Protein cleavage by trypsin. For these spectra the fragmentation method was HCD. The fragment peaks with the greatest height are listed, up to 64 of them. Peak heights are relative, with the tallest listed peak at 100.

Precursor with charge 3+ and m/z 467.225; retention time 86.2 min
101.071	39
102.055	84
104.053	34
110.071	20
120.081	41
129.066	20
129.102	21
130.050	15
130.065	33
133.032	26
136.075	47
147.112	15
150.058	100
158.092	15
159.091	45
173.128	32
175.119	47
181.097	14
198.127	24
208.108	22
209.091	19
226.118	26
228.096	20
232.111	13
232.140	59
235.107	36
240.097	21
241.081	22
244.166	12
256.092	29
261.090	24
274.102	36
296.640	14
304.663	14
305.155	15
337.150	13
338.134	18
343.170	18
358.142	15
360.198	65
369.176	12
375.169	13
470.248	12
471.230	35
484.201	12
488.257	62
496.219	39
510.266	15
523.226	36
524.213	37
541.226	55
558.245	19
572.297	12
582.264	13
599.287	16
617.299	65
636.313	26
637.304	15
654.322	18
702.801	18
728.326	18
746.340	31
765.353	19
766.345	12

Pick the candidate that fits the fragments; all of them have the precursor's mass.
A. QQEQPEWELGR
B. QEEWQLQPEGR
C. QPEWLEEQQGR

Candidate C: QPEWLEEQQGR.

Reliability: 99%
Assignments:
102.055 → immonium E
360.198 → y3
617.299 → y5
488.257 → y4
232.140 → y2
175.119 → y1
159.091 → immonium W
101.071 → a1
524.213 → b4-NH3
523.226 → b4-H2O
471.230 → y4-NH3
746.340 → y6
226.118 → b2
208.108 → b2-H2O
209.091 → b2-NH3
765.353 → b6-H2O
338.134 → b3-NH3
343.170 → y3-NH3
728.326 → y6-H2O
654.322 → b5
599.287 → y5-H2O
158.092 → y1-NH3
337.150 → b3-H2O
766.345 → b6-NH3
470.248 → y4-H2O